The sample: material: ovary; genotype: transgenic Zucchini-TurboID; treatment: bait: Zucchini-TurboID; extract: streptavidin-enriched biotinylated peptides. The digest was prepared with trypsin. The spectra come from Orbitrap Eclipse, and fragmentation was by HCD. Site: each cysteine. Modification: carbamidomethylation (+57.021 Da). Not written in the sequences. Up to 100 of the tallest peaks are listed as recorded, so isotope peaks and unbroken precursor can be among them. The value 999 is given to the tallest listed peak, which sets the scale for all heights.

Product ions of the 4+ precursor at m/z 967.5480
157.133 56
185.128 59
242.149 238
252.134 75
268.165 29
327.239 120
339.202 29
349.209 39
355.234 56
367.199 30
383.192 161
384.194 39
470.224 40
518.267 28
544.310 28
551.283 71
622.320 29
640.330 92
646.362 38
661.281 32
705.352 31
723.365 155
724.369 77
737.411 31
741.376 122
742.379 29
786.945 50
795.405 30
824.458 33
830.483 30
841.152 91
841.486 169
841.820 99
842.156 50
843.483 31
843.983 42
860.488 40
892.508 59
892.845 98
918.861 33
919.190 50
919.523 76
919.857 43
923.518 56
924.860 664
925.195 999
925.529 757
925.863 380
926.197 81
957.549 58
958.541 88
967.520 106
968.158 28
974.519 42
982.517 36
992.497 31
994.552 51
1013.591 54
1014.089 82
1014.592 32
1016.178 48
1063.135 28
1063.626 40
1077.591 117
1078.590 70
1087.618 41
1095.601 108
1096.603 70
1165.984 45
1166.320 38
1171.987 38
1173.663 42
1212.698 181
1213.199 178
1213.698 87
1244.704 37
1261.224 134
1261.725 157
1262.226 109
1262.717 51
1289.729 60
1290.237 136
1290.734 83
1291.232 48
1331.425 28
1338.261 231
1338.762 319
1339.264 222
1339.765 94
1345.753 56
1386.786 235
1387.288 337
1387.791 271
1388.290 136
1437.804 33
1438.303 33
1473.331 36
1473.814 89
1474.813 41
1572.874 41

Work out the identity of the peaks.
y26 3+ isotope 925.195, y26 3+ 2nd isotope 925.529, y26 3+ 924.860, y26 3+ 3rd isotope 925.863, y26 2+ isotope 1387.288, y25 2+ isotope 1338.762, y26 2+ 2nd isotope 1387.791, b3 242.149, y26 2+ 1386.786, y25 2+ 1338.261, y25 2+ 2nd isotope 1339.264, y22 2+ 1212.698, y22 2+ isotope 1213.199, y23 3+ isotope 841.486, internal PGLD 383.192, y23 2+ isotope 1261.725, y26 2+ 3rd isotope 1388.290, y23 2+ 1261.224, a4 327.239, b12-H2O 1077.591, y23 2+ 2nd isotope 1262.226, b12 1095.601, y23 3+ 2nd isotope 841.820, y25 3+ isotope 892.845, y25 2+ 3rd isotope 1339.765, y23 3+ 841.152, y13 1473.814, y8 958.541, y22 2+ 2nd isotope 1213.698, y18 2+ isotope 1014.089, internal PPG 252.134, internal PGPPTT 551.283, b12 isotope 1096.603, b12-H2O isotope 1078.590, p 3+ 1289.729, y25 3+ 892.508, b2 185.128, b10 923.518, a2 157.133, y12 1345.753, b4 355.234, y18 2+ 1013.591, y23 2+ 3rd isotope 1262.717, b11 994.552, y23 3+ 3rd isotope 842.156, y14 2+ 786.945, y15 2+ isotope 843.983, y10 1173.663, y13 isotope 1474.813, y14 1572.874, internal PGLDS 470.224, internal PGLD isotope 384.194, y5 646.362, y11 1244.704, b9 824.458, y18 2+ 2nd isotope 1014.592, b8 737.411, y15 2+ 843.483, y7 830.483, internal ATPP 367.199, internal GLP 268.165, y4 518.267

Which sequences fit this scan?
ALGLPGLDSVATPPGPPTTVLNLIVQTASKQAIKNTQR, 99%